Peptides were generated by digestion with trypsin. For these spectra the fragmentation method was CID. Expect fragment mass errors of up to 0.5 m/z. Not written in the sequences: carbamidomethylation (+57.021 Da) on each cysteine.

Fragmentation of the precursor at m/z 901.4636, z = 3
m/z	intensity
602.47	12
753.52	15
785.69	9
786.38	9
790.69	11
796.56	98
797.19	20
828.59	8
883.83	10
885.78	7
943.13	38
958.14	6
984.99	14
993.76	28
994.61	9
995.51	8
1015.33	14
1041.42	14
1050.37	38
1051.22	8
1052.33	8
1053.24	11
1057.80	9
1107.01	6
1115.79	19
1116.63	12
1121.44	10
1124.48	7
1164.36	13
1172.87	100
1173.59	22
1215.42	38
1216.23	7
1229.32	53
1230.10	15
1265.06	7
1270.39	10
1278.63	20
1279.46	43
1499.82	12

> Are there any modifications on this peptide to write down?
None to report.

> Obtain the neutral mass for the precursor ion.
Neutral mass = 3 × (m/z − 1.00728) = 2701.369 Da.

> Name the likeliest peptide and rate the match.
ISDERIEVIQGGSDRNDTIMNIVK - confident, 99%

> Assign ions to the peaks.
y10²⁺ (602.47), y20³⁺ (753.52), y21³⁺ (796.56), b15²⁺ (828.59), b16²⁺ (885.78), b17²⁺ (943.13), b18²⁺ (993.76), b19-H2O²⁺ or b19-NH3²⁺ (1041.42), b19²⁺ (1050.37), b20²⁺ (1115.79), b21²⁺ (1172.87), b22²⁺ (1229.32), b23²⁺ (1278.63), b14 (1499.82)